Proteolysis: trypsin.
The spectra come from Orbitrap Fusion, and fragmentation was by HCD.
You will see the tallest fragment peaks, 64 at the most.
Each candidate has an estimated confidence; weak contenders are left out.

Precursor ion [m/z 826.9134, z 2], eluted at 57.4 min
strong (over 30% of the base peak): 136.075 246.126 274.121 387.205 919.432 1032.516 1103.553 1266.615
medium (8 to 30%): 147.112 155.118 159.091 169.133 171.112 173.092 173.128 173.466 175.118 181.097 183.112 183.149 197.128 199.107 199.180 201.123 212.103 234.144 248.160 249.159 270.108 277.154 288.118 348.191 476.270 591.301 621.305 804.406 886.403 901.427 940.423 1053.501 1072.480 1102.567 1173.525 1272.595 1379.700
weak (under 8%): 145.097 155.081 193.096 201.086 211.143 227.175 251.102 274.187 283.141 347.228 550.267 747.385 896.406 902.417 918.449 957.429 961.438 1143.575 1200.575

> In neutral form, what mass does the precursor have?
Mass (neutral) 1651.812 Da, computed as (m/z − 1.00728) × 2.

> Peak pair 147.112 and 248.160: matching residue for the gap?
The spacing comes out at 101.048. That corresponds to threonine (T), residue mass 101.048.

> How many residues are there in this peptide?
15 residues long.

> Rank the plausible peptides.
  C(cam)LLYALN(deam)GGVDEVTK (confidence 99%)

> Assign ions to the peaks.
136.075 immonium Y; 147.112 y1; 173.128 int. VT-CO; 183.112 int. VT-H2O; 199.180 int. LL-CO; 201.123 int. VT; 227.175 int. LL; 246.126 a2; 248.160 y2; 249.159 int. LY-CO; 274.121 b2; 277.154 int. LY; 347.228 y3; 348.191 int. LYA; 387.205 b3; 476.270 y4; 550.267 b4; 591.301 y5; 621.305 b5; 747.385 y7; 804.406 y8; 901.427 y9-H2O; 919.432 y9; 1032.516 y10; 1103.553 y11; 1266.615 y12; 1379.700 y13

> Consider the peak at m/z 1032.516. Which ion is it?
The signal at m/z 1032.516 is annotated y10: the last 10 residues (LNGGVDEVTK), charge 1+.